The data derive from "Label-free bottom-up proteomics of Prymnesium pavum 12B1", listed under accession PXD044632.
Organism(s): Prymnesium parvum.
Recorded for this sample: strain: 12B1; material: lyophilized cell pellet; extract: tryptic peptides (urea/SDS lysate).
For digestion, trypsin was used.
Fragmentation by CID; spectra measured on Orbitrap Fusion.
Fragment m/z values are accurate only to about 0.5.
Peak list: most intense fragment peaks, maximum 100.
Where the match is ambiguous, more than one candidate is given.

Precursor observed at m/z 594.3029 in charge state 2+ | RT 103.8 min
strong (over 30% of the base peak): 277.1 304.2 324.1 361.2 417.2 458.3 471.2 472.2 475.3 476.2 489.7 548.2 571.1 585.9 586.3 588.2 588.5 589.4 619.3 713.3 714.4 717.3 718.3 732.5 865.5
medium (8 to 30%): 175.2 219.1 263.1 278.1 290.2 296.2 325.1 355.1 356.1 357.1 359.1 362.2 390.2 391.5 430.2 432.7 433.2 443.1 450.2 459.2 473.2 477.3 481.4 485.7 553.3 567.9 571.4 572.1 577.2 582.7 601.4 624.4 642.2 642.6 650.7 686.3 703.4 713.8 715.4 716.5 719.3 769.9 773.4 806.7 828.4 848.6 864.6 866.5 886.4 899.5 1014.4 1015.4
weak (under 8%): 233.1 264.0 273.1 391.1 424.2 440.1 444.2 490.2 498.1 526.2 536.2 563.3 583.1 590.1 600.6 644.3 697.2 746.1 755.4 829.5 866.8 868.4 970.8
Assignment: (pyro)-QVIFELNGER [99%]
Precursor mass error: -5.9 ppm
Cleavages seen: 7 of 9
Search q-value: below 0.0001
Protein: pyruvate carboxylase (AB1Y20_022075, A0AB34JG84)
Measured neutral mass: 1186.591 Da
Order taken from the database: Q1-I3
Ion assignments: y(6) = 717.3, y(4) = 475.3, b(4) = 471.2, b(3) = 324.1, y(5) = 588.2, y(3) = 361.2, b(6) = 713.3, y(2) = 304.2, y(7)++ = 432.7, a(3) = 296.2, y(1) = 175.2